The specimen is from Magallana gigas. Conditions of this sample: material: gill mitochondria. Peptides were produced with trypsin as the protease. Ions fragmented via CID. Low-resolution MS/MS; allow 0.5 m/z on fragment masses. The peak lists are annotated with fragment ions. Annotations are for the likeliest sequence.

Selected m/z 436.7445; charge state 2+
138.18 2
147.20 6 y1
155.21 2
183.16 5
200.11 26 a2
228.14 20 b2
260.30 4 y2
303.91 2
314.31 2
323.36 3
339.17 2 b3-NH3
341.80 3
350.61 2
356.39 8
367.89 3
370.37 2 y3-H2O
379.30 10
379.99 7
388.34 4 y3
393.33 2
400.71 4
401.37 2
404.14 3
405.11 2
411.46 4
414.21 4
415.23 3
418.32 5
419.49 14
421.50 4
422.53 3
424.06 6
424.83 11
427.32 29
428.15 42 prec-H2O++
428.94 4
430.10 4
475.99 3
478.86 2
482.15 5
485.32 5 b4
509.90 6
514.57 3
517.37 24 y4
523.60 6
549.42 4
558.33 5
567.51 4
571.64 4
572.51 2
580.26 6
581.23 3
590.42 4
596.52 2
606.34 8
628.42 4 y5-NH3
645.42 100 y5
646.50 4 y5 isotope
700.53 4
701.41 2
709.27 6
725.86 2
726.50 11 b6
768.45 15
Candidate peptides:
1) NLQEQIK: 0.99
Modifications: none | Molecular formula: C37H65N11O13 | Share of listed intensity explained: 50% | Bond coverage: 5 of 6 | Order not fixed by the main ion series: N1-L2